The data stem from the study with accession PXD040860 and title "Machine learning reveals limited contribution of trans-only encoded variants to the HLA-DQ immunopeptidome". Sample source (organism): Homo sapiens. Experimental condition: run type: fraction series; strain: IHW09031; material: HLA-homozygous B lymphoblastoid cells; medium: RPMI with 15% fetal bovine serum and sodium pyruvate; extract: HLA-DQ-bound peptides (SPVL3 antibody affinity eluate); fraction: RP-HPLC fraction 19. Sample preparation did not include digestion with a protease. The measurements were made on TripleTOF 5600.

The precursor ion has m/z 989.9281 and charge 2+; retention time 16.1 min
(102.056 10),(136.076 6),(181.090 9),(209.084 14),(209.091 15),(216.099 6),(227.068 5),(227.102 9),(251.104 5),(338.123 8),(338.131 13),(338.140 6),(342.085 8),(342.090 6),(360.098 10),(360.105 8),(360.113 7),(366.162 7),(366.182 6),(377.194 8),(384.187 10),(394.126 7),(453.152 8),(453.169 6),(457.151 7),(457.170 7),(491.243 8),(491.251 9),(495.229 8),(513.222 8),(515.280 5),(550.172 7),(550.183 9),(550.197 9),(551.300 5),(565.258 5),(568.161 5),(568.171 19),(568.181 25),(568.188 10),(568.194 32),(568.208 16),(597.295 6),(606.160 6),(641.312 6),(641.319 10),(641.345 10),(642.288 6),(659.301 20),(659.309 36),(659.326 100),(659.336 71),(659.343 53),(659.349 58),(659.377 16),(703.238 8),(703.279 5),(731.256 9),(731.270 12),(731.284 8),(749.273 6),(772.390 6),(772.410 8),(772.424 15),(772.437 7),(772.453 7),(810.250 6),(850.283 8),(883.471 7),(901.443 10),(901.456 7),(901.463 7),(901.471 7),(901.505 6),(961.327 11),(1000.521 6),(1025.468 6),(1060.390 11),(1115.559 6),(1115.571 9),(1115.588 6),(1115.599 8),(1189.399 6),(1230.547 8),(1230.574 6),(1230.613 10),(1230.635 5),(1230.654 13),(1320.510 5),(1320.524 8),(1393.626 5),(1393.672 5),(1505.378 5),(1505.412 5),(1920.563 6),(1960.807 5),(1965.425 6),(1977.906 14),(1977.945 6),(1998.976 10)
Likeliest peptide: EPEDDYDDVEIPANTEK - very high, 99%
Elemental formula: C83H123N19O37 | Monoisotopic mass: 1977.8327 Da | Error: +4.5 ppm | Intensity explained: 28% | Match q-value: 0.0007 | From protein: SLP adapter and CSK-interacting membrane protein (SCIMP, Q6UWF3) | Residues: 126-142 | Taxon: Homo sapiens
Matched peaks: [(377.194, "y3 +TEK"), (491.243, "y4 +N"), (659.336, "y6 +PA"), (772.424, "y7 +I"), (901.463, "y8 +E"), (1000.521, "y9 +V"), (1115.559, "y10 +D"), (1230.574, "y11 +D"), (1393.626, "y12 +Y"), (227.102, "b2 +EP"), (749.273, "b6"), (1320.510, "b11"), (641.319, "y6-H2O"), (642.288, "y6-NH3"), (883.471, "y8-H2O"), (209.091, "b2-H2O"), (338.131, "b3-H2O"), (453.169, "b4-H2O"), (568.188, "b5-H2O"), (731.256, "b6-H2O"), (961.327, "b8-H2O"), (1060.390, "b9-H2O"), (1189.399, "b10-H2O"), (102.056, "a1"), (342.090, "int. EDD-H2O"), (360.105, "int. EDD"), (384.187, "int. PANT"), (394.126, "int. DDY"), (457.151, "int. PEDD"), (513.222, "int. PANTE"), (136.076, "immonium Y")]